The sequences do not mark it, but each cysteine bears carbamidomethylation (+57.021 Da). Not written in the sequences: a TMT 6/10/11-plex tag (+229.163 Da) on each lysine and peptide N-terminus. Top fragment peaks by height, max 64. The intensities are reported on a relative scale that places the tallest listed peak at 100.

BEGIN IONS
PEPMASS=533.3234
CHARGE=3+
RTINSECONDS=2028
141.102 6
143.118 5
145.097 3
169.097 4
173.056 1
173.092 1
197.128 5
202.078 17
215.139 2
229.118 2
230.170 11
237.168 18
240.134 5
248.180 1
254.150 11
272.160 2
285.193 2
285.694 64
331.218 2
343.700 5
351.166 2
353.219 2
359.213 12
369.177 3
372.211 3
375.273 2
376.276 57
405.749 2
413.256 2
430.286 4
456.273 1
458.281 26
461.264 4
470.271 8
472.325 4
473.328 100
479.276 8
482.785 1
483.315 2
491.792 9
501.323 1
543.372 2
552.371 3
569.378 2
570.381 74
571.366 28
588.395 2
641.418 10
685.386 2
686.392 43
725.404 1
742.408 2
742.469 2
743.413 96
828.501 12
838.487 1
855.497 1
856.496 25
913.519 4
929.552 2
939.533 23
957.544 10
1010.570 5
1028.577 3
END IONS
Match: EVLDGLTAPPK
P(correct): 99%
PTMs: only the fixed ones
Calculated mass: 1596.9493 Da
Error: -0.6 ppm
Matched intensity: 87%
Cleavages seen: 10 of 10
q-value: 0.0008
Order not fixed by the main ion series: none
Fragment ions:
ion	m/z
y2	473.328
b5	743.413
y3	570.381
y3(2+)	285.694
y1	376.276
b4	686.392
b3	571.366
b2	458.281
b6	856.496
b7-H2O	939.533
y2(2+)	237.168
a6	828.501
b1	359.213
tag ion	230.170
int(GLT-H2O)	254.150
y4	641.418
b7	957.544
int(AP-CO)	141.102
int(LT-H2O)	197.128
b8-H2O	1010.570
a2	430.286
int(AP)	169.097
y3-H2O	552.371
b8	1028.577
int(TA-CO)	145.097
a7	929.552
int(LD)	229.118
a3	543.372
a1	331.218
y5	742.469
int(LT)	215.139
int(GLT)	272.160
b6-H2O	838.487
int(DG)	173.056
int(TA)	173.092
b5-H2O	725.404

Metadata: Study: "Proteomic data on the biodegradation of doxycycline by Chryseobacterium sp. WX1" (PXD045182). The sample material stems from Chryseobacterium sp. P567. Sample conditions: strain: WX1; material: cells; time: 24 h; medium: doxycycline degradation medium. Protein cleavage by trypsin. Spectra were recorded on Orbitrap Exploris 480 using HCD fragmentation.